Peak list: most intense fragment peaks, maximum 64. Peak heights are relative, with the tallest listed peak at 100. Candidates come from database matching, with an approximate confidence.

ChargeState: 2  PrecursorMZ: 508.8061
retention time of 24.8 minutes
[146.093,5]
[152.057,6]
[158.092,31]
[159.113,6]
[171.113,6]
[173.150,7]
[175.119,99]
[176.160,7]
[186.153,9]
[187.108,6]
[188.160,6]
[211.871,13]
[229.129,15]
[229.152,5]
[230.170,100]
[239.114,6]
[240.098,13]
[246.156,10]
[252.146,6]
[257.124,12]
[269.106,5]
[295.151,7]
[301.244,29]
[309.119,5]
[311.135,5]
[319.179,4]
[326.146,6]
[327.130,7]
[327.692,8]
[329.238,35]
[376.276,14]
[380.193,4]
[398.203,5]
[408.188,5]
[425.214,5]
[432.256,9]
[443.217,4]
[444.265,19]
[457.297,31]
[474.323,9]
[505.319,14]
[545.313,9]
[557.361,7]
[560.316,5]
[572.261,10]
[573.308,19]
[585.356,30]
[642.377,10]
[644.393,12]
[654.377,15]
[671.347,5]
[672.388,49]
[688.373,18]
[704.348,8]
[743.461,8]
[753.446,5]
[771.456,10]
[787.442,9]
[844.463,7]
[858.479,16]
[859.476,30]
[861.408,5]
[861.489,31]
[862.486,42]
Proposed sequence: [+229.1629]-VQQSVAR - 99%
Modifications: a TMT 6/10/11-plex tag on the N-terminus
Molecular formula: C40[13C]4H78N13[15N]O13
Theoretical neutral mass: 1015.5977 Da
Error: -0.1 ppm
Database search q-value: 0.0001
Protein: Pyridoxal phosphate homeostasis protein (Plpbp, Q9Z2Y8)
Species: Mus musculus
Precursor neutral mass: 1015.598 Da
Fragment annotation: y1 175.119, y2 246.156, y4 432.256, y5 560.316, y6 688.373, b1 329.238, b2 457.297, b3 585.356, b4 672.388, b5 771.456, y1-NH3 158.092, y2-NH3 229.129, y6-NH3 671.347, b4-H2O 654.377, b5-H2O 753.446, a1 301.244, a3 557.361, a4 644.393, a5 743.461, internal SV-CO 159.113, internal VA 171.113, internal SV 187.108, internal QQ 257.124, whole tag 230.170

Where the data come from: Source species: Mus musculus. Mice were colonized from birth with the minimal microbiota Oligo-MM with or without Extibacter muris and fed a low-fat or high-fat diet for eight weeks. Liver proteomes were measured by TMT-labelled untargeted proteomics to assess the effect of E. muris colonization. The sample: material: liver. Protease for the digest: trypsin. MS used: Q Exactive HF.